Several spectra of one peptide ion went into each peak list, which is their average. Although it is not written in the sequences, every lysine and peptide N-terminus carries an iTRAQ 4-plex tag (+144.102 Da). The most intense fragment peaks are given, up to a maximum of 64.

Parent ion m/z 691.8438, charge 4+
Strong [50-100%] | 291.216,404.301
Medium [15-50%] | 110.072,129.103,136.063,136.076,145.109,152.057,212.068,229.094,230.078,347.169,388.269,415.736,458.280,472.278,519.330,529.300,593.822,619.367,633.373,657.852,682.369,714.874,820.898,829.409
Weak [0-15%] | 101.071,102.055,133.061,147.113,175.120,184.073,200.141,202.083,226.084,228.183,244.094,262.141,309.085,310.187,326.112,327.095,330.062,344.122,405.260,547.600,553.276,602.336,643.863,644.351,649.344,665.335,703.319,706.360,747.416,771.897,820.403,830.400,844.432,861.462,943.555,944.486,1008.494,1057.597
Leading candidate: SDKPNINEQNNDVM[+15.9949]NNNDLK
Conf.: very strong
PTMs: oxidation on M14 | Formula: C104[13C]9H186N33[15N]3O42S | Explained intensity: 68% | Bond coverage: 17 of 19 | Residues the ladder does not order: S1-D2, P4-N5
Fragment ions:
101.071  imm(Q)
102.055  imm(E)
145.109  intact tag
202.083  internal ND-CO
226.084  internal NE-H2O
229.094  internal NN
230.078  internal ND
244.094  internal NE
291.216  y1
310.187  b3^2
344.122  internal NND
347.169  b2
404.301  y2
415.736  b5^2
472.278  b6^2
519.330  y3
529.300  b7^2
593.822  b8^2
602.336  b3-NH3
619.367  b3
633.373  y4
649.344  b9-NH3^2
657.852  b9^2
706.360  b10-NH3^2
714.874  b10^2
747.416  y5
771.897  b11^2
820.403  b12-H2O^2
820.898  b12-NH3^2
829.409  b12^2
844.432  y6-NH3
861.462  y6
943.555  b6
944.486  y7-CH4SO
1008.494  y7
1057.597  b7

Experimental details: This one is from Plasmodium falciparum. Fragmentation by HCD.